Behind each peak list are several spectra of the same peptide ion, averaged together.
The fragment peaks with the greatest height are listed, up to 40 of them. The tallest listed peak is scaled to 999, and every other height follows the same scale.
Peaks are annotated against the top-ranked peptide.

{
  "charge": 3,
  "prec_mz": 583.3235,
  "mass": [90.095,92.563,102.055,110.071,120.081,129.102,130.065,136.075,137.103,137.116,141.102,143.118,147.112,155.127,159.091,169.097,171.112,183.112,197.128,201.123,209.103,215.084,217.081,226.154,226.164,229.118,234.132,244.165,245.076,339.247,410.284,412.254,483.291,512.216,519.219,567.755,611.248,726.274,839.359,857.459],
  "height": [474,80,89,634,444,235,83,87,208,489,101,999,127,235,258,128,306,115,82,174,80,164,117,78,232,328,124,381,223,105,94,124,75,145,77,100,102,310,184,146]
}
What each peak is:
* 155.13 = y1+ +K[Label:13C(6)15N(2)]
* 226.16 = y2+ +A
* 339.25 = y3+ +L
* 410.28 = y4+ +A
* 857.46 = y9+
* 171.11 = b2+ +AV
* 137.12 = y1-H2O+
* 143.12 = a2+
* 102.06 = imm E
* 120.08 = imm F
Shortlist:
- AVLDELNK[Label:13C(6)15N(2)]GGDFAALAK[Label:13C(6)15N(2)] (90%)
Theoretical neutral mass: 1746.9487 Da | Bond coverage: 6 of 16 | Protein: Periplasmic chaperone PpiD (ppiD, P0ADY1)

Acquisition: Sample species: Escherichia coli. Ions fragmented via HCD.